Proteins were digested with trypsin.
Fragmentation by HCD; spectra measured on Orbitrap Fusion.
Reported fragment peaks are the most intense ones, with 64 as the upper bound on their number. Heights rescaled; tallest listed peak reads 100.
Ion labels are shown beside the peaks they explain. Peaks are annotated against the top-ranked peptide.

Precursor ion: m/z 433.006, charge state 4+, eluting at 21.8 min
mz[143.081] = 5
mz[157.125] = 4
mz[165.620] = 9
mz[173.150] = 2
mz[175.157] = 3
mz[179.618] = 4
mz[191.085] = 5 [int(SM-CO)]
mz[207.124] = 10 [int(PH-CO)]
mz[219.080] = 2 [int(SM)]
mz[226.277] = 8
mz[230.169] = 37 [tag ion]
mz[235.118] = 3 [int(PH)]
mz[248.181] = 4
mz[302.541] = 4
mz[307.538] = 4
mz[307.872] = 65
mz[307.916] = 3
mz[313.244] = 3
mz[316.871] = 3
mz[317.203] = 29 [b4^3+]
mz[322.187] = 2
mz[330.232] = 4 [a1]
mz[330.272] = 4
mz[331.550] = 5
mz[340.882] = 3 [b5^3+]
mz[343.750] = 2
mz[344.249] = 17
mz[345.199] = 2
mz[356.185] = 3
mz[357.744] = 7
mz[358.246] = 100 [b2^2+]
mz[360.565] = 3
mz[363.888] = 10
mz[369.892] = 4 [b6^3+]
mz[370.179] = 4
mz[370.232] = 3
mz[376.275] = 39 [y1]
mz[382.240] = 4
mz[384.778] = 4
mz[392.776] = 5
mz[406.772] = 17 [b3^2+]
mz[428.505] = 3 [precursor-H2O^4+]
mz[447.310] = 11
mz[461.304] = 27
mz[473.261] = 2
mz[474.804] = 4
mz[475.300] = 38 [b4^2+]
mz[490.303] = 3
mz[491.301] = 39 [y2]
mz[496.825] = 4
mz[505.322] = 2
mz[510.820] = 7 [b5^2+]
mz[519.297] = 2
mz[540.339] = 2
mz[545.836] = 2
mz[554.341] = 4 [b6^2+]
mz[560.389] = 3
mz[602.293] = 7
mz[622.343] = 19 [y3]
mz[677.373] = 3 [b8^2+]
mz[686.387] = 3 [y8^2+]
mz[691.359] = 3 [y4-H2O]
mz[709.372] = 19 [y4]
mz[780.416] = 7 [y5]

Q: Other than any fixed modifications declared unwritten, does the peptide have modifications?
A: Yes, the following: a TMT 6/10/11-plex tag on the N-terminus, a TMT 6/10/11-plex tag on K2 and a TMT 6/10/11-plex tag on K9.

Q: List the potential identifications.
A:
1. [+229.1629]-QK[+229.1629]PHASMDK[+229.1629] (very strong, 99%)

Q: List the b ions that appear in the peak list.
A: b2, b3, b4, b5, b6 and b8.

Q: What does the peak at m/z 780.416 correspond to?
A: The peak at m/z 780.416 comes from y5, that is, the last 5 residues (ASMDK), charge 1+.

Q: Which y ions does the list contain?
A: y1, y2, y3, y4, y5 and y8.

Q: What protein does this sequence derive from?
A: Death-associated protein 1 (DAP, P51397), residues 80 to 88.